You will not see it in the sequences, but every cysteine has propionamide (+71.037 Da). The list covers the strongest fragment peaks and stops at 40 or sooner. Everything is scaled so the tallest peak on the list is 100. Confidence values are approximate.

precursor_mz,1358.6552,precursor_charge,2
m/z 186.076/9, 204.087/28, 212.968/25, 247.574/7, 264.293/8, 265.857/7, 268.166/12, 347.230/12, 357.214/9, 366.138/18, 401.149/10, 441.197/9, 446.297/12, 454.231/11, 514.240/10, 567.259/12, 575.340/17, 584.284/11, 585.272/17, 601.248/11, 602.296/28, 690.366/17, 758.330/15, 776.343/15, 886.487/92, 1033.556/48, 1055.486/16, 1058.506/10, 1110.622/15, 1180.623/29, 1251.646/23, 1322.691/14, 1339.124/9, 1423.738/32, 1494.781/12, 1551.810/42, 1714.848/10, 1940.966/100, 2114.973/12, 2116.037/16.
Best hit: ATIANMCPEYGATAAFFPVDEVSIK
Probability correct: 99%
Modified residues: only the fixed ones | Precursor error: +1.3 ppm | Explained intensity: 69% | Bonds covered: 14 of 24 | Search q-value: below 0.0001 | Precursor neutral mass: 2715.296 Da | Order not shown by the fragments: A1-A4, N5-M6, P8-Y10, P18-V19, S23-K25
Fragment annotation: {"b_3-H2O": 268.166, "y_3": 347.230, "b_4": 357.214, "int CPE": 401.149, "int PVDE": 441.197, "y_4": 446.297, "b_5-NH3": 454.231, "y_5": 575.340, "b_6-H2O": 584.284, "b_6-NH3": 585.272, "b_6": 602.296, "y_6": 690.366, "b_7-H2O": 758.330, "b_7": 776.343, "y_8": 886.487, "y_9": 1033.556, "y_10": 1180.623, "y_12": 1322.691, "y_13": 1423.738, "y_14": 1494.781, "y_15": 1551.810, "y_18": 1940.966}

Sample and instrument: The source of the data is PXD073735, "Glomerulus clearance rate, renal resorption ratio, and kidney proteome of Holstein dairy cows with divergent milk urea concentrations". Biological source: Bos taurus. Conditions of this sample: strain: German Holstein; material: kidney cortex and medulla; medium: total mixed ration, 15% crude protein. The digest was prepared with trypsin. Acquisition was done on Q Exactive HF.